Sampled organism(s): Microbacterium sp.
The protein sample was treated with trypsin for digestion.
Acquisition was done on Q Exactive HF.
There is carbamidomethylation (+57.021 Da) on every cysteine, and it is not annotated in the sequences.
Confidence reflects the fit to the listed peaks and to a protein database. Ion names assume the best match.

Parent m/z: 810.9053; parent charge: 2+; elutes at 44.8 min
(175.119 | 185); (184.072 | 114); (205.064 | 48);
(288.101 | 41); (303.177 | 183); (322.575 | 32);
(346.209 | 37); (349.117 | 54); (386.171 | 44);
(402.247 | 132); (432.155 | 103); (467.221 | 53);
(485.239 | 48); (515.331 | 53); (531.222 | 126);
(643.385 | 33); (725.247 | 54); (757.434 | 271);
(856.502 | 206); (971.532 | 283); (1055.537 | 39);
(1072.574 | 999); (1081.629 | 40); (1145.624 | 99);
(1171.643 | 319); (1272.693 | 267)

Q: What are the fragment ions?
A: 1072.574 y9+ | 1171.643 y10+ | 971.532 y8+ | 757.434 y6+ | 1272.693 y11+ | 856.502 y7+ | 175.119 y1+ | 303.177 y2+ | 402.247 y3+ | 531.222 b6-H2O+ | 184.072 b3-H2O+ | 432.155 b5-H2O+ | 349.117 b4+ | 515.331 y4+ | 485.239 b6-CH4SO+ | 205.064 int GM[Oxidation] | 386.171 b5-CH4SO+ | 643.385 y5+

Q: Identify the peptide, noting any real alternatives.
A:
1. GSGM[Oxidation]TVTDVNQLVQR, 0.99

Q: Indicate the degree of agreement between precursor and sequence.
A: Error +1.4 ppm vs. calculated m/z 810.9041.

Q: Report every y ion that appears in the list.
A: y1, y2, y3, y4, y5, y6, y7, y8, y9, y10 and y11.

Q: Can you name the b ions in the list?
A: b4.